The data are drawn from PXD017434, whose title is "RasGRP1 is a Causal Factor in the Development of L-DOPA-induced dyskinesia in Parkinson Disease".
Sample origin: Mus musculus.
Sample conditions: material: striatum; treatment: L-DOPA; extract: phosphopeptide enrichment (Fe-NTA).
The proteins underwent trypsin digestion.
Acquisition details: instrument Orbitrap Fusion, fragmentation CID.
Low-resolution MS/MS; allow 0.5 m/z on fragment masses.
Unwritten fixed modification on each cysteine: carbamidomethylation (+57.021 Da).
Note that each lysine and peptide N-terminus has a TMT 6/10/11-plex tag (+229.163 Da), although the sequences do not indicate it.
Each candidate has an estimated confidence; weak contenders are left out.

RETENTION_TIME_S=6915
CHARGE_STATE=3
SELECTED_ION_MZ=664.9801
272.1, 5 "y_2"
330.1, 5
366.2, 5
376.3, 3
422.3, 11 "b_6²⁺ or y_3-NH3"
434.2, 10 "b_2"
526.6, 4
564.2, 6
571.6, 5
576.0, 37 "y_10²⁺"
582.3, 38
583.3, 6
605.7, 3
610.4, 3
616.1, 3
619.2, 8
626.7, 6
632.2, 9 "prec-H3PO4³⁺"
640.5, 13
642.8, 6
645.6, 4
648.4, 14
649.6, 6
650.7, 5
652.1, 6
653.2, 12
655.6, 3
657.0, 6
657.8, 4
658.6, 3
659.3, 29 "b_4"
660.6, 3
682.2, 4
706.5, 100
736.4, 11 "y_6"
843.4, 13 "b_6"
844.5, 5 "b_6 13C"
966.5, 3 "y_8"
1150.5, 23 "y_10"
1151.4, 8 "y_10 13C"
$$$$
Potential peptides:
* GFPQPSPSDDPSLS[+79.9663]PR | 75%
* GFPQPSPSDDPS[+79.9663]LSPR | 10%
The doubt is over which residue is modified.
Taxon: Mus musculus
Precursor neutral mass: 1991.918 Da